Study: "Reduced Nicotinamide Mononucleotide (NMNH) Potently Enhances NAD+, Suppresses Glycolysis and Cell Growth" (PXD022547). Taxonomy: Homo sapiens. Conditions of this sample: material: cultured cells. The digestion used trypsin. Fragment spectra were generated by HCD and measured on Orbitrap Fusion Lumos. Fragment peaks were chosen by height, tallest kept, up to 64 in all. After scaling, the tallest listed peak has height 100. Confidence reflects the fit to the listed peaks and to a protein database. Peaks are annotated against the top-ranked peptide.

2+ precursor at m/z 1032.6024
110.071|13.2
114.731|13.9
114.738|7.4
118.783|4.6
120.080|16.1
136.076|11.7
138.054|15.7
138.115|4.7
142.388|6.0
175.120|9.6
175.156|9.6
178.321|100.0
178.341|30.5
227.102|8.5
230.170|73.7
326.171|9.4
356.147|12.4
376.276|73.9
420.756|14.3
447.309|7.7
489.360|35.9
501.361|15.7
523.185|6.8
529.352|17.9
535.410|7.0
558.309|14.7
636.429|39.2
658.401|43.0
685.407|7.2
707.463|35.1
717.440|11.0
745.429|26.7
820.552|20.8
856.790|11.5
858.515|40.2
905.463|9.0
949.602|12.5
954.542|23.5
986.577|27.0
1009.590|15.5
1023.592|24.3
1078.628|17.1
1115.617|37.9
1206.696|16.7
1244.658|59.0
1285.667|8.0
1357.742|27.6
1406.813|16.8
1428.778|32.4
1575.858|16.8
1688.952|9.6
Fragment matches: 376.28 = y_1 +K[TMT6plex] | 489.36 = y_2 +L | 636.43 = y_3 +F | 707.46 = y_4 +A | 820.55 = y_5 +I | 949.60 = y_6 +E | 1078.63 = y_7 +E | 1206.70 = y_8 +Q | 1406.81 = y_10 +SL | 529.35 = b_2 +[TMT6plex]-K[Lactyl]V | 658.40 = b_3 +E | 745.43 = b_4 +S | 858.52 = b_5 +L | 986.58 = b_6 +Q | 1115.62 = b_7 +E | 558.31 = b_7++ | 1244.66 = b_8 +E | 1357.74 = b_9 +I | 1428.78 = b_10 +A | 1575.86 = b_11 +F | 1688.95 = b_12 +L | 501.36 = a_2 | 717.44 = a_4 | 1023.59 = p-H2O++ | 120.08 = immonium F | 230.17 = tag ion
Top hit: [TMT6plex]-K[Lactyl]VESLQEEIAFLK[TMT6plex]
Match confidence: 0.75